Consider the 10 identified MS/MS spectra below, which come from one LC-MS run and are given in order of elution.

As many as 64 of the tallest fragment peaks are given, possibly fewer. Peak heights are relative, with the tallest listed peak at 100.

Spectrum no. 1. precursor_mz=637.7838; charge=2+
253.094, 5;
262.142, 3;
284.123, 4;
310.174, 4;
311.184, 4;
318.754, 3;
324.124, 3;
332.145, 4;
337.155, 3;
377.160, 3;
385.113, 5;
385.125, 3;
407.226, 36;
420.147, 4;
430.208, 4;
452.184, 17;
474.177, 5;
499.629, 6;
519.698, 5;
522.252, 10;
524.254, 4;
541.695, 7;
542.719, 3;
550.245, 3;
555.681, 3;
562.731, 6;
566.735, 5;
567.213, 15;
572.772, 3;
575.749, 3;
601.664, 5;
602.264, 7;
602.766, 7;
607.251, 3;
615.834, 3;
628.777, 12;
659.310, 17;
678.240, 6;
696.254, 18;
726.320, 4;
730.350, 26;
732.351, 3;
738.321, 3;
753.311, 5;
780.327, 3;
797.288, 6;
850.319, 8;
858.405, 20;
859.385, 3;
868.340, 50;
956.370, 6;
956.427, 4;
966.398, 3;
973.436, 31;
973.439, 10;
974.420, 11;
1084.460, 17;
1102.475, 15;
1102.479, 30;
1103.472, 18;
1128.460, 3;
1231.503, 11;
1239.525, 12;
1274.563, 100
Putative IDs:
#1 ATEDGAAHDPYK [99%]
Calculated monoisotopic mass: 1273.5575 Da; Matched intensity: 57%; Species: Bos taurus; Neutral mass: 1273.553 Da
Interpreted peaks:
253.094	internal HD
284.123	b_3-H2O
310.174	y_2
377.160	b_8^2
407.226	y_3
474.177	b_5
522.252	y_4
602.264	y_11^2
602.766	y_11^2 isotope
628.777	p-H2O^2
659.310	y_5
730.350	y_6
753.311	b_8
850.319	b_9-H2O
858.405	y_8
868.340	b_9
973.439	y_9
1084.460	y_10-H2O
1102.479	y_10
1128.460	b_11
1274.563	p

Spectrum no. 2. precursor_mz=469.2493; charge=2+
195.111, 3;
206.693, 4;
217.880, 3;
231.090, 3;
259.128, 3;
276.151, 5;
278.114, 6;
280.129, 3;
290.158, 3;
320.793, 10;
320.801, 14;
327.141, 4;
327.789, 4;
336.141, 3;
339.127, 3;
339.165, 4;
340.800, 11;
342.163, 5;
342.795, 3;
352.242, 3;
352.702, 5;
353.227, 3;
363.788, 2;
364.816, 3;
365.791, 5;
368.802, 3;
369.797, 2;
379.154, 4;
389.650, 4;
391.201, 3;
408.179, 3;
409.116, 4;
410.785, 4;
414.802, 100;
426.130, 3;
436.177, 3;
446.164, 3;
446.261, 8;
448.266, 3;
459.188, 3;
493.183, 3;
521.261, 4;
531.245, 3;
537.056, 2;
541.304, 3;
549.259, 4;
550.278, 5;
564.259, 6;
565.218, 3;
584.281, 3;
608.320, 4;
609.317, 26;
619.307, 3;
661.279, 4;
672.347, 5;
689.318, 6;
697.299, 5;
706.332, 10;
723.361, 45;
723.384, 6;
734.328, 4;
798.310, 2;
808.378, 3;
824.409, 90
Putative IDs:
#1 ITNYGIEK [99%]
Calculated monoisotopic mass: 936.4916 Da; Matched intensity: 39%; Species: Bos taurus; Neutral mass: 936.484 Da
Interpreted peaks:
259.128	y_2-NH3
276.151	y_2
436.177	internal TNYG
446.261	y_4
531.245	b_5-H2O
549.259	b_5
609.317	y_5
706.332	y_6-NH3
723.361	y_6
824.409	y_7

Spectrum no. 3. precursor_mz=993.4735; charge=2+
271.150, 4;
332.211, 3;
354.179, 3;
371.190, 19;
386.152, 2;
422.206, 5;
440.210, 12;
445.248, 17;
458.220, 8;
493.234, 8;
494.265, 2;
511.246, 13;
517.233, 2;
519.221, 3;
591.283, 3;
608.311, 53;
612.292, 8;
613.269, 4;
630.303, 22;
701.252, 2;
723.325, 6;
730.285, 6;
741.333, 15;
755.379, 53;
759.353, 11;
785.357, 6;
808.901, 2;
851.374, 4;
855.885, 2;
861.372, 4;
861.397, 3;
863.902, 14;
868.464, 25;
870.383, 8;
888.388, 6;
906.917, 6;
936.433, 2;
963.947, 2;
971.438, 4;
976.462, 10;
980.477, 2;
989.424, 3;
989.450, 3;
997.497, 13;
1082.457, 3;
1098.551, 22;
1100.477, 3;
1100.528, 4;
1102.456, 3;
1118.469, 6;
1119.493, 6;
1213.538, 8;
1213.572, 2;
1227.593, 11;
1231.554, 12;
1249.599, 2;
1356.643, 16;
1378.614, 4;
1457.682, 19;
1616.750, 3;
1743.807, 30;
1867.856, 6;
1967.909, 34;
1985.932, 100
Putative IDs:
#1 EIQSATEETELFYNRGV [99%]
Calculated monoisotopic mass: 1984.9378 Da; Matched intensity: 78%; Species: Bos taurus; Neutral mass: 1984.932 Da
Interpreted peaks:
271.150	internal NR
371.190	b_3
440.210	b_4-H2O
445.248	y_4
458.220	b_4
511.246	b_5-H2O
591.283	y_5-NH3
608.311	y_5
612.292	b_6-H2O
613.269	b_6-NH3
630.303	b_6
741.333	b_7-H2O
755.379	y_6
759.353	b_7
863.902	y_15-NH3^2
868.464	y_7
870.383	b_8-H2O
888.388	b_8
971.438	b_9-H2O
980.477	y_8-NH3
989.450	b_9
997.497	y_8
1098.551	y_9
1100.477	b_10-H2O
1118.469	b_10
1213.538	b_11-H2O
1227.593	y_10
1231.554	b_11
1356.643	y_11
1378.614	b_12
1457.682	y_12
1743.807	y_15
1985.932	p

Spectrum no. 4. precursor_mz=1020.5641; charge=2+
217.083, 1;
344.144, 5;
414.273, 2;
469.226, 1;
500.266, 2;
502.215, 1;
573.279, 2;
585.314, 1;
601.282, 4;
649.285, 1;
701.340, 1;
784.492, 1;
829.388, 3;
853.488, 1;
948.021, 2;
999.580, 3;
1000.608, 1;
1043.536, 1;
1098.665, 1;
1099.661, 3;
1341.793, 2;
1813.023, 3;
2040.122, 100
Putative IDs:
#1 VEDVSAVEIVGGTTRIPAVK [90%]
Calculated monoisotopic mass: 2039.1263 Da; Matched intensity: 83%; Species: Bos taurus; Neutral mass: 2039.114 Da
Interpreted peaks:
344.144	b_3
414.273	y_4
601.282	b_6
784.492	y_7
829.388	b_8
999.580	y_10
1098.665	y_11
2040.122	p

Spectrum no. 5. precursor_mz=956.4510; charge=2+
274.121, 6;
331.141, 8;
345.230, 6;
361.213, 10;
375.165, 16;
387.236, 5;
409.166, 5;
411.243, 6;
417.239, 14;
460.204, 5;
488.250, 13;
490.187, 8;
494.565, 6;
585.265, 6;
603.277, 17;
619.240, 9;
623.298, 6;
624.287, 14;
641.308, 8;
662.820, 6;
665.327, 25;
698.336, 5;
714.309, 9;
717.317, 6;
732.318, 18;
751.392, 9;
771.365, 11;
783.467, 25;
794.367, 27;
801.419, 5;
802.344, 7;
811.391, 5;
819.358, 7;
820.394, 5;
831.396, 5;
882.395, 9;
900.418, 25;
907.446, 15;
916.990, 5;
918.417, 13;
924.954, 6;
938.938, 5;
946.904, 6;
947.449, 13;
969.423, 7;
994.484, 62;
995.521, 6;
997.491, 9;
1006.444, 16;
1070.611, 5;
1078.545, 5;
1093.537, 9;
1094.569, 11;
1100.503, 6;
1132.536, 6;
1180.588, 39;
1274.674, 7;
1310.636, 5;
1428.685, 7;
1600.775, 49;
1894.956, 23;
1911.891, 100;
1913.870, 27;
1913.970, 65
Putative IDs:
#1 LC[Carbamidomethyl]TLDESVSLETM[Oxidation]IER [99%]
Calculated monoisotopic mass: 1910.8965 Da; Matched intensity: 49%; Species: Bos taurus; Neutral mass: 1910.887 Da
Interpreted peaks:
274.121	b_2
375.165	b_3
417.239	y_3
488.250	b_4
585.265	b_5-H2O
603.277	b_5
665.327	y_5
714.309	b_6-H2O
732.318	b_6
794.367	y_6
811.391	y_14-NH3^2
819.358	b_7
900.418	b_8-H2O
907.446	y_7
918.417	b_8
947.449	p-H2O^2
994.484	y_8
1093.537	y_9
1100.503	b_10-H2O
1180.588	y_10
1911.891	p

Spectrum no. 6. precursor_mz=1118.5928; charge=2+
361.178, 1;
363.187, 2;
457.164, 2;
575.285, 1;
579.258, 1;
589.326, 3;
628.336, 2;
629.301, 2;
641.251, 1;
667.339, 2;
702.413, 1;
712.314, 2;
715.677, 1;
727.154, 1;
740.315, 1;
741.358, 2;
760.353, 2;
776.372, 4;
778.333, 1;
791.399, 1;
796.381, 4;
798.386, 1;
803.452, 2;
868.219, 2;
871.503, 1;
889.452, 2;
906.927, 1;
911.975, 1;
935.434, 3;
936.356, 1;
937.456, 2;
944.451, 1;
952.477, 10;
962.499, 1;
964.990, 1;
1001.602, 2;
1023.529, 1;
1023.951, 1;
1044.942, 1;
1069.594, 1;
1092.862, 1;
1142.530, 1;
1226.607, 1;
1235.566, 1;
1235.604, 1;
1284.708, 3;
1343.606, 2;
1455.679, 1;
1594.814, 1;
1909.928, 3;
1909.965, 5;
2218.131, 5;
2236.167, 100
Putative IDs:
#1 VLNGPEGEGVPDAVVTLNSQIK [90%]
Calculated monoisotopic mass: 2235.1747 Da; Matched intensity: 68%; Species: Bos taurus; Neutral mass: 2235.171 Da
Interpreted peaks:
589.326	y_5
667.339	b_7
702.413	y_6
796.381	b_8
803.452	y_7
935.434	b_10-NH3
952.477	b_10
1001.602	y_9
1235.604	b_13
1284.708	y_12
1909.965	y_19
2236.167	p

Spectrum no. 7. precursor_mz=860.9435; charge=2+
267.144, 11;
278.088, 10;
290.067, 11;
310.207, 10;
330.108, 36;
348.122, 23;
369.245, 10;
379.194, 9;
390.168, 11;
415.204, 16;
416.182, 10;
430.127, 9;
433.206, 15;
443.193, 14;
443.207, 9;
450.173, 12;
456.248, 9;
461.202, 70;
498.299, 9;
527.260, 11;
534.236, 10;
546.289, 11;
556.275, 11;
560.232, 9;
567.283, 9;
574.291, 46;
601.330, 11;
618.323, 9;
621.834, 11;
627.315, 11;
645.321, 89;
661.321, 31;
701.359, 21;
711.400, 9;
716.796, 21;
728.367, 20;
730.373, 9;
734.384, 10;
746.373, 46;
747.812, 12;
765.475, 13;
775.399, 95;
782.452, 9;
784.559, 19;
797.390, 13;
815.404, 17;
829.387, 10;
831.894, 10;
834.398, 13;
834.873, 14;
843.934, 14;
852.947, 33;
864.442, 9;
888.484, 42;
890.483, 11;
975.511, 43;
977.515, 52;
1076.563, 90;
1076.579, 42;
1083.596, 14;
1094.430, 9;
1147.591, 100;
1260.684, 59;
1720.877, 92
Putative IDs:
#1 EM[Oxidation]ALLATSLPDGIM[Oxidation]VK [90%]
Calculated monoisotopic mass: 1719.8787 Da; Matched intensity: 62%; Species: Bos taurus; Neutral mass: 1719.872 Da
Interpreted peaks:
330.108	b_3-H2O
348.122	b_3
443.193	b_4-H2O
461.202	b_4
546.289	y_5-NH3
556.275	b_5-H2O
574.291	b_5
621.834	y_12-H2O^2
627.315	b_6-H2O
645.321	b_6
661.321	y_6-NH3
711.400	y_7-CH4SO
728.367	b_7-H2O
746.373	b_7
775.399	y_7
888.484	y_8
975.511	y_9
1076.563	y_10
1083.596	y_11-CH4SO
1147.591	y_11
1260.684	y_12
1720.877	p

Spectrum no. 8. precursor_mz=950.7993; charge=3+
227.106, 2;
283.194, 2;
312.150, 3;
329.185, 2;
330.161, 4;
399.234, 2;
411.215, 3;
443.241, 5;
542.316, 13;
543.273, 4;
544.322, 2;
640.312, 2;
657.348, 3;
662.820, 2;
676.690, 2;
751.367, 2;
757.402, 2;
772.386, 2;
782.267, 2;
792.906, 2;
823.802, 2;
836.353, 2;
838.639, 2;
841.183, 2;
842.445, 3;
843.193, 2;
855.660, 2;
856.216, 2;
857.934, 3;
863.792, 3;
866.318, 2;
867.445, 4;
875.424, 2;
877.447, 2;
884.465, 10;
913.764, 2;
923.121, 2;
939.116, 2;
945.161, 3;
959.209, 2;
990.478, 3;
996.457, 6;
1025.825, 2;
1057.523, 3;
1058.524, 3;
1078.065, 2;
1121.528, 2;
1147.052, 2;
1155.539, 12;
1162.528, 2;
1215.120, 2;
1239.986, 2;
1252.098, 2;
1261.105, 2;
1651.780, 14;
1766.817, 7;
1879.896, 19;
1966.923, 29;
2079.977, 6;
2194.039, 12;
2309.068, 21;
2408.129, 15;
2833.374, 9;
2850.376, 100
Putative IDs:
#1 LDTLVDNLSIDPSSGDVLVGC[Carbamidomethyl]HPNGQK [90%]
Calculated monoisotopic mass: 2849.3865 Da; Matched intensity: 70%; Species: Bos taurus; Neutral mass: 2849.376 Da
Interpreted peaks:
312.150	b_3-H2O
330.161	b_3
443.241	b_4
542.316	b_5
657.348	b_6
867.445	b_8-NH3
884.465	b_8
996.457	y_9
1252.098	y_24-H2O^2
1261.105	y_24^2
1651.780	y_16
1766.817	y_17
1879.896	y_18
1966.923	y_19
2079.977	y_20
2194.039	y_21
2309.068	y_22
2408.129	y_23
2850.376	p

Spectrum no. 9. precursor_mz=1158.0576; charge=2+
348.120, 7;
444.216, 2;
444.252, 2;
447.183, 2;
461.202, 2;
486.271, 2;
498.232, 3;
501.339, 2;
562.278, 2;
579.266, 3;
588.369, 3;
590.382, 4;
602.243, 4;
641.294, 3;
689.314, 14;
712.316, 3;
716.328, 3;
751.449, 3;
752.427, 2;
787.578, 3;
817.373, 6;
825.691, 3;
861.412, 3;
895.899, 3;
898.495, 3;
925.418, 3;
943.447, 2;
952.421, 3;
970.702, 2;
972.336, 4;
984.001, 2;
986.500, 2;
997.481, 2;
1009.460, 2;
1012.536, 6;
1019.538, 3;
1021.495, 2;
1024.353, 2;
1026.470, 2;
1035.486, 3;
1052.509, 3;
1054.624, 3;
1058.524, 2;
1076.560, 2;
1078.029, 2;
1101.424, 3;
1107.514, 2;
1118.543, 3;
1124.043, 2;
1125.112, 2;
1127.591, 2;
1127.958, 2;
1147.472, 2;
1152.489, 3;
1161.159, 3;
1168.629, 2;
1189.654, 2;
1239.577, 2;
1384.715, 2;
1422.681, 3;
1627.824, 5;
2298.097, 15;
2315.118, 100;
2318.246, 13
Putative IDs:
#1 AEM[Oxidation]VIEQNTDGVNFYNILTK [99%]
Calculated monoisotopic mass: 2314.1151 Da; Matched intensity: 48%; Species: Bos taurus; Neutral mass: 2314.101 Da
Interpreted peaks:
348.120	b_3
447.183	b_4
588.369	y_5
689.314	b_6
817.373	b_7
898.495	y_7
1012.536	y_8
1147.472	b_10
1168.629	y_10
1239.577	b_12-CH4SO
1384.715	y_12
2315.118	p

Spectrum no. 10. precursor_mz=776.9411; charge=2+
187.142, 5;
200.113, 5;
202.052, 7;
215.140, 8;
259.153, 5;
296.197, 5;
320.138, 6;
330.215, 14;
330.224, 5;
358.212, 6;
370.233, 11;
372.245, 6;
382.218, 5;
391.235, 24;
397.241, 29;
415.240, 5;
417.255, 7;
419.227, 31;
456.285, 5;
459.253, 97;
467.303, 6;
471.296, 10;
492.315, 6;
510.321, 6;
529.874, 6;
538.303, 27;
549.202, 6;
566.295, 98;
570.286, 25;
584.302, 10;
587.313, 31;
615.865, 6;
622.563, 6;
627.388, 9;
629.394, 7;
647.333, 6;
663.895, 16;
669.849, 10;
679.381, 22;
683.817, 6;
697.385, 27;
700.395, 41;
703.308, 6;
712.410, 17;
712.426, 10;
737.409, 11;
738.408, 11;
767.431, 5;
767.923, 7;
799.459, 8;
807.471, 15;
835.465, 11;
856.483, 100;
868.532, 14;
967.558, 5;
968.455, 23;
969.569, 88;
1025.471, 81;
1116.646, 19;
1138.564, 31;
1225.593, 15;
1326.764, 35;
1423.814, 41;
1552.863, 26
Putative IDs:
#1 EPPLFLGVLQPNTK [99%]
Calculated monoisotopic mass: 1551.8661 Da; Matched intensity: 62%; Species: Bos taurus; Neutral mass: 1551.868 Da
Interpreted peaks:
358.212	internal PLF
391.235	y_7-H2O^2
419.227	b_4-H2O
459.253	y_4
471.296	internal PLFL
566.295	b_5-H2O
570.286	y_5-NH3
584.302	b_5
587.313	y_5
663.895	y_12^2
679.381	b_6-H2O
697.385	b_6
700.395	y_6
712.426	y_13^2
767.923	p-H2O^2
799.459	y_7
835.465	b_8-H2O
856.483	y_8
969.569	y_9
1116.646	y_10
1326.764	y_12
1423.814	y_13
1552.863	p

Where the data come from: The origin of the sample is Bos taurus. Protein digestion was performed with trypsin. Analysis was carried out on timsTOF Pro.